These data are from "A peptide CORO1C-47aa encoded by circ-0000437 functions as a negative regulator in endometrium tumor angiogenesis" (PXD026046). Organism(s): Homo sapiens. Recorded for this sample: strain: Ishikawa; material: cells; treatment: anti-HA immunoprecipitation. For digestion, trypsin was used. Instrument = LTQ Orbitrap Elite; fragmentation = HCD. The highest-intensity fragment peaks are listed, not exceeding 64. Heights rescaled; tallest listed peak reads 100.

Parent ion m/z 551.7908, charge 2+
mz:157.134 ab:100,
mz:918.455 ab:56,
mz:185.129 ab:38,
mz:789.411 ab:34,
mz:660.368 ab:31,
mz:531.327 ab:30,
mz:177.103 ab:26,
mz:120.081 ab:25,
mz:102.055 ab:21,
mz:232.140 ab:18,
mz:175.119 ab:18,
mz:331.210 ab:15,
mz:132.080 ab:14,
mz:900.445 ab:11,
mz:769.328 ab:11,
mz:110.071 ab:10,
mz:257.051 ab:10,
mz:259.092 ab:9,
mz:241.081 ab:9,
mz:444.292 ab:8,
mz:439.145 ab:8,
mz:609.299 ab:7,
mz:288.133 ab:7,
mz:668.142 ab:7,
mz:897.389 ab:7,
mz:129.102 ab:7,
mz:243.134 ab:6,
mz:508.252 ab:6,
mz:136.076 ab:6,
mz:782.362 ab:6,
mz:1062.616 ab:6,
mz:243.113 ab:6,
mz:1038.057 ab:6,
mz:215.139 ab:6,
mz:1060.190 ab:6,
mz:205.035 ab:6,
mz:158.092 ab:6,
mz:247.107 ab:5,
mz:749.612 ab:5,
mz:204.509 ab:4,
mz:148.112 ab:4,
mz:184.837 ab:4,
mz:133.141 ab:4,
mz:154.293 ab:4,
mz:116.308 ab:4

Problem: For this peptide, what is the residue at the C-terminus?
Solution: Arginine, symbol R.

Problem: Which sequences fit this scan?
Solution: ALEEESLVGR
Confidence: 0.99

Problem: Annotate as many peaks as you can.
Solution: 102.06 immonium E; 157.13 a2; 158.09 y1-NH3; 175.12 y1; 185.13 b2; 215.14 int LE-CO; 232.14 y2; 241.08 int EE-H2O; 243.13 int LE; 259.09 int EE; 331.21 y3; 444.29 y4; 531.33 y5; 660.37 y6; 789.41 y7; 900.45 y8-H2O; 918.46 y8